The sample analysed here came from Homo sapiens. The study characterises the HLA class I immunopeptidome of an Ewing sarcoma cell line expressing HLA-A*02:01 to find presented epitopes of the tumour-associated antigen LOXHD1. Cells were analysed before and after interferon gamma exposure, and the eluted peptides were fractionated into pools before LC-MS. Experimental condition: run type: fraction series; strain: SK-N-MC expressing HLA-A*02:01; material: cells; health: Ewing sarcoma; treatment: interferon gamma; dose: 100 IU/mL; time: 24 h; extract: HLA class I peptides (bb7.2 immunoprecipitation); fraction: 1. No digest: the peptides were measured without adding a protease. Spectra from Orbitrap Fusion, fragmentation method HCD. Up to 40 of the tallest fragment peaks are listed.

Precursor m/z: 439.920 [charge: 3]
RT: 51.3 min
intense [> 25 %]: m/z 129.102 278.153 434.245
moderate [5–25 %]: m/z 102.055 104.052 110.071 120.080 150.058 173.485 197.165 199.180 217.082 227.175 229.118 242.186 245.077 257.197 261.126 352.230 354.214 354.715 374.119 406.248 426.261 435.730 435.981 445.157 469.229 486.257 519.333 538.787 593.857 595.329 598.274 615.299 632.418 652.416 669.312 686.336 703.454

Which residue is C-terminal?
Methionine (M)

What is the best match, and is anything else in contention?
KLDEEALLKKM (near certain)

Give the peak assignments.
y1 at 150.058, y2 at 278.153, y3 at 406.248, y4 at 519.333, y5 at 632.418, y6 at 703.454, y6++ at 352.230, y9++ at 538.787, y10++ at 595.329, b2 at 242.186, b4 at 486.257, b5 at 615.299, b6 at 686.336, y2-NH3 at 261.126, b4-NH3 at 469.229, b5-NH3 at 598.274, b6-NH3 at 669.312, p-NH3+++ at 434.245, internal-LL-CO at 199.180, internal-DE-CO at 217.082, internal-LL at 227.175, internal-LD at 229.118, internal-DE at 245.077, internal-KK at 257.197, internal-DEE at 374.119, internal-DEEA at 445.157, imm(E) at 102.055, imm(M) at 104.052